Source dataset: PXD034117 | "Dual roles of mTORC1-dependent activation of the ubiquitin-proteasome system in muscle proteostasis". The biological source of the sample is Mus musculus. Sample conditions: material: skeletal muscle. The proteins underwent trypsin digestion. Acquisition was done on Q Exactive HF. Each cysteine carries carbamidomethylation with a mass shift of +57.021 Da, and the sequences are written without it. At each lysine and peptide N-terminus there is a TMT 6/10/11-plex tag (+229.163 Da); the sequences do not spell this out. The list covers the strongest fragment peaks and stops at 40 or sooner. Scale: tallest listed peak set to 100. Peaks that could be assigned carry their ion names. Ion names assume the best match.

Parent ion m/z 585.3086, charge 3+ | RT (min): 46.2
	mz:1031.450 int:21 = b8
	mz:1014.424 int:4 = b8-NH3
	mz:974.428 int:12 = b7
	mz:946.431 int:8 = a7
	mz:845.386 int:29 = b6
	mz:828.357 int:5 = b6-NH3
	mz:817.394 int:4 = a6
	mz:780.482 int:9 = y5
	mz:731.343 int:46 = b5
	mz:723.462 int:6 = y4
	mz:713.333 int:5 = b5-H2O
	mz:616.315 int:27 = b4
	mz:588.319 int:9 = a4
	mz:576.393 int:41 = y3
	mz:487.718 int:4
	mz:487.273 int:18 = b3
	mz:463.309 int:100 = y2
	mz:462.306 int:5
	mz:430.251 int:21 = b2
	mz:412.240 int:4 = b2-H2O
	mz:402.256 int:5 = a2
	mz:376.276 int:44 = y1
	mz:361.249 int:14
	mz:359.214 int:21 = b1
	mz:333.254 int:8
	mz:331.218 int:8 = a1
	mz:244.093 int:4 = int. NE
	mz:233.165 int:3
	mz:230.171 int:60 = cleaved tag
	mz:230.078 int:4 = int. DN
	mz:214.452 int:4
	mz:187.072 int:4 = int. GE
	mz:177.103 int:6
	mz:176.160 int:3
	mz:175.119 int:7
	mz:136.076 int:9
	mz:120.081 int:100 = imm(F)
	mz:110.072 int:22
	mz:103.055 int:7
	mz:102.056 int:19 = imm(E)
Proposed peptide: EAGEDNEGFLSK - almost certain
Mods: only the fixed ones | Theoretical neutral mass: 1752.8936 Da | Mass error: +5.9 ppm | Intensity explained: 87% | Bonds covered: 11 of 11 | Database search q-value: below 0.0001 | Protein match: DnaJ homolog subfamily A member 3, mitochondrial (Dnaja3, Q99M87)